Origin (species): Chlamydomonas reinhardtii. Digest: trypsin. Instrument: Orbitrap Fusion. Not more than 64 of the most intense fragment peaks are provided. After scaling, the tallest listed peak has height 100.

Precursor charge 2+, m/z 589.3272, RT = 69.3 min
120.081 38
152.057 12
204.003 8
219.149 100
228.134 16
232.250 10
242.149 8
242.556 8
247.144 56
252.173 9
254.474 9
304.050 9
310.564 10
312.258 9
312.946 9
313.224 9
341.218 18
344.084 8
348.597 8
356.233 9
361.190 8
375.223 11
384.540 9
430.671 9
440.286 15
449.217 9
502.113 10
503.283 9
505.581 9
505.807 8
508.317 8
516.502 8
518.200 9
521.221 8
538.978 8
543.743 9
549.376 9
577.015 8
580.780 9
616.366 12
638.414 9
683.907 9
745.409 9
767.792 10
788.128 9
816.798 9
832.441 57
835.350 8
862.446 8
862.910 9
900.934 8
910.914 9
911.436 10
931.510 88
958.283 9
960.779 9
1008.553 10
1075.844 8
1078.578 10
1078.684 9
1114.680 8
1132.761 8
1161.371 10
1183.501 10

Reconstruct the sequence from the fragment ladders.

For precursor m/z 589.3272 and charge 2+: neutral mass 1176.640 Da.

y ladder, read from the C-terminal end, beginning with water plus a proton (19.018):
y? 375.223: +356.205 = residues not identified by this step
y? 503.283: +128.060 = Q
y? 616.366: +113.083 = L/I
y? 745.409: +129.043 = E
y? 832.441: +87.032 = S
y? 931.510: +99.069 = V
y? 1078.578: +147.068 = F
Step from the final y ion to the whole peptide (MH+): 99.07 = V

Putting the steps together: VFVSELQ<356.205>. This is not a full sequence. Mass does not tell L from I, so L stands for either.

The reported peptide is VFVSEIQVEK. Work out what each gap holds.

VEK accounts for the 356.205 gap (calc. 356.206).
Total: 1176.639 Da calculated, 1176.640 Da from the precursor.

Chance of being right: 99%
Annotated peaks:
* 375.223 = y_3 +VEK
* 503.283 = y_4 +Q
* 616.366 = y_5 +I
* 745.409 = y_6 +E
* 832.441 = y_7 +S
* 931.510 = y_8 +V
* 1078.578 = y_9 +F
* 247.144 = b_2 +VF
* 219.149 = a_2
* 228.134 = internal QV
* 242.149 = internal IQ
* 341.218 = internal IQV
* 120.081 = immonium F